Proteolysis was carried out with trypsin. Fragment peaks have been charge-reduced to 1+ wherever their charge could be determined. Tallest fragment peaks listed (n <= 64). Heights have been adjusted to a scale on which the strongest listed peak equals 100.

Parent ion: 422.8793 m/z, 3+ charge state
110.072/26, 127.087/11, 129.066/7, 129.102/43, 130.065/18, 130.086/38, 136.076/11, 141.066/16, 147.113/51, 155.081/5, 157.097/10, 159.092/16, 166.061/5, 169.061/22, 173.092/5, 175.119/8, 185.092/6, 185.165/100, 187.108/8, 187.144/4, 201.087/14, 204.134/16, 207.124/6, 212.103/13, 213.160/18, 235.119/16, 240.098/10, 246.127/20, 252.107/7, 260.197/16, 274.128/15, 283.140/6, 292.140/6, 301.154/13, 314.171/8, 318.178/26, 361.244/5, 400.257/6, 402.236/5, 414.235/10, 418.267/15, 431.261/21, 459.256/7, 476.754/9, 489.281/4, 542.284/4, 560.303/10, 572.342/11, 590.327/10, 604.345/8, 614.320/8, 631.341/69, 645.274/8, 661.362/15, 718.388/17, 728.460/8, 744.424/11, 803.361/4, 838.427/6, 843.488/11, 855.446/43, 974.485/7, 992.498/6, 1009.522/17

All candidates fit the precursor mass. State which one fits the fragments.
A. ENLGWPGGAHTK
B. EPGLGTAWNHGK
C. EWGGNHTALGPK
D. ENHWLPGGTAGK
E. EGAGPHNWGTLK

The answer is E.

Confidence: confident
Interpreted peaks: 110.072 [H immonium], 129.102 [y1-H2O], 130.086 [y1-NH3], 147.113 [y1], 159.092 [W immonium], 169.061 [b2-H2O], 240.098 [b3-H2O], 260.197 [y2], 283.140 [int. GAGP], 292.140 [int. GPH], 361.244 [y3], 400.257 [y4-H2O], 418.267 [y4], 476.754 [y8^2], 604.345 [y5], 645.274 [b7-H2O], 718.388 [y6], 838.427 [y7-NH3], 855.446 [y7], 992.498 [y9-NH3], 1009.522 [y9]